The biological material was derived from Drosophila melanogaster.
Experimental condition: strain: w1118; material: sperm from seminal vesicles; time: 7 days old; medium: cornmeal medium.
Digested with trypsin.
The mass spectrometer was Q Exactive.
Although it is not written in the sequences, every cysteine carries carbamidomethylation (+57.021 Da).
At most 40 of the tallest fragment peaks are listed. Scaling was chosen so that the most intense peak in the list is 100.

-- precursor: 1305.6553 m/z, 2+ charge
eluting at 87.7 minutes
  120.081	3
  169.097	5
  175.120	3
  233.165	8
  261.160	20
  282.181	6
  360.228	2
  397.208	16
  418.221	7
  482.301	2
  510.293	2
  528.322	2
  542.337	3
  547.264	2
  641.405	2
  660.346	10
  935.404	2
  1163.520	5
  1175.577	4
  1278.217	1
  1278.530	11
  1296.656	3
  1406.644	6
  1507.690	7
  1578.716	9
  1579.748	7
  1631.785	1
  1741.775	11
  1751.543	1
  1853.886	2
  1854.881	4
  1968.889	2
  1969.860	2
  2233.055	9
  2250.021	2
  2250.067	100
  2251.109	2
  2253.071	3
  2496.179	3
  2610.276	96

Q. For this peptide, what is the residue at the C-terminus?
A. The residue is arginine (R).

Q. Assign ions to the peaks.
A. 175.120 [y1] | 418.221 [y3] | 547.264 [y4] | 660.346 [y5] | 935.404 [y7] | 1163.520 [y9] | 1278.530 [y10] | 1406.644 [y11] | 1507.690 [y12] | 1578.716 [y13] | 1741.775 [y14] | 1854.881 [y15] | 2251.109 [y19] | 1175.577 [y20++] | 261.160 [b2] | 360.228 [b3] | 528.322 [b5] | 641.405 [b6] | 2233.055 [b20-NH3] | 233.165 [a2] | 1296.656 [p-H2O++] | 169.097 [int. PA] | 282.181 [int. PAI] | 397.208 [int. PAID] | 510.293 [int. PAIDL] | 120.081 [immonium F]

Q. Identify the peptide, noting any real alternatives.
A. IFVPAIDLYATKDEVCDIEGWR (prob. 99%)